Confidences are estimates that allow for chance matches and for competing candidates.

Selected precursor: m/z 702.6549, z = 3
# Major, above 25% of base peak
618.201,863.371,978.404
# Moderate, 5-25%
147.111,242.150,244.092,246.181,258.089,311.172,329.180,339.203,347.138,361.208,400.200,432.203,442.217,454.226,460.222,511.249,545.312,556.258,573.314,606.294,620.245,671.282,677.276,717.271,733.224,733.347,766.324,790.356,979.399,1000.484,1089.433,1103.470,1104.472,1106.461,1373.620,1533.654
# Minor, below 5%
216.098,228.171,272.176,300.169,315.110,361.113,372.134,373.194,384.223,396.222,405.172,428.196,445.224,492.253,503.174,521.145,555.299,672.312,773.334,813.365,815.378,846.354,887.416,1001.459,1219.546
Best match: LSQMIC(+57.02)GPLQDPC(+57.02)NMDVK
Confidence: 99%
Modified residues: carbamidomethylation on C6 and carbamidomethylation on C13 | Theoretical neutral mass: 2104.9414 Da | Precursor mass error: +0.7 ppm | Matched intensity: 77% | Bonds covered: 15 of 17 | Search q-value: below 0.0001 | Precursor neutral mass: 2104.943 Da
What each peak is: y1 (147.111) | internal SQ (216.098) | y2-H2O (228.171) | internal LQ (242.150) | internal QD (244.092) | y2 (246.181) | internal PC(+57.02) (258.089) | b3-H2O (311.172) | internal C(+57.02)GP (315.110) | b3 (329.180) | internal PLQ (339.203) | internal SQM (347.138) | y3 (361.208) | internal PC(+57.02)N (372.134) | internal QMI (373.194) | internal GPLQ (396.222) | internal IC(+57.02)GP (428.196) | b4-H2O (442.217) | internal PLQD (454.226) | b4 (460.222) | y4 (492.253) | internal PC(+57.02)NM (503.174) | internal C(+57.02)NMD (521.145) | a5 (545.312) | b5-H2O (555.299) | b5 (573.314) | y5 (606.294) | internal PC(+57.02)NMD (618.201) | internal PC(+57.02)NMDV (717.271) | b6 (733.347) | y6 (766.324) | b7-NH3 (773.334) | b7 (790.356) | y7-NH3 (846.354) | y7 (863.371) | b8 (887.416) | y8 (978.404) | y8 13C (979.399) | b9 (1000.484) | y9-NH3 (1089.433) | y9 (1106.461) | y10 (1219.546) | y12 (1373.620) | y13 (1533.654)

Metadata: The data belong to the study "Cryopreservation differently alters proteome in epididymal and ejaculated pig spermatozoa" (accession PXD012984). This one is from Sus scrofa domesticus. Digestion of the proteins employed trypsin. The data come from TripleTOF 5600.